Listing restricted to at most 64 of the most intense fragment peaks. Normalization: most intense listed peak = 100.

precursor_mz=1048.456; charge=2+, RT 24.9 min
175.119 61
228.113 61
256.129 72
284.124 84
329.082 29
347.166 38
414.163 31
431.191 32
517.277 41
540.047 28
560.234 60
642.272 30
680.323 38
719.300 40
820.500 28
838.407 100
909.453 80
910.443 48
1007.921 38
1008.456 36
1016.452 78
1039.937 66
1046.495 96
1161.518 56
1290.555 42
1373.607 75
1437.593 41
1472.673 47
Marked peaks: 175.119 [y1 +R] | 347.166 [y3 +GD] | 517.277 [y5 +GL] | 838.407 [y8 +GTY] | 909.453 [y9 +A] | 1046.495 [y10 +H] | 1161.518 [y11 +D] | 1290.555 [y12 +E] | 1437.593 [y13 +M[+15.9949]] | 719.300 [y13 2+] | 284.124 [b2 +[+26.0157]-QE] | 431.191 [b3 +F] | 560.234 [b4 +E] | 1373.607 [y13-CH4SO] | 1472.673 [y14-CH4SO] | 414.163 [b3-NH3] | 642.272 [b5-NH3] | 256.129 [a2] | 1016.452 [prec-CH4SO 2+] | 1039.937 [prec-NH3 2+]
Matches: {"[+26.0157]-QEFEVM[+15.9949]EDHAGTYGLGDR": "85%"}
Mods: an acetaldehyde adduct on the N-terminus and oxidation on M6
Calculated mass: 2094.8953 Da
Intensity explained: 79%
Cleavages seen: 12 of 17
Source protein: Microtubule-associated protein tau (MAPT, P10636)
Position in protein: 6-23
Species: Homo sapiens
Order not fixed by the main ion series: Q1-E2, G11-Y13, G14-L15, G16-D17

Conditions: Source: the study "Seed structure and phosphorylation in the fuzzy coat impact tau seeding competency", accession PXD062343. Origin (species): Homo sapiens. Experimental condition: treatment: GSK3 beta + SAPK4 (MAPK13) + CK1 delta kinases. Digestion enzyme: trypsin. Acquired on Orbitrap Exploris 480 with HCD.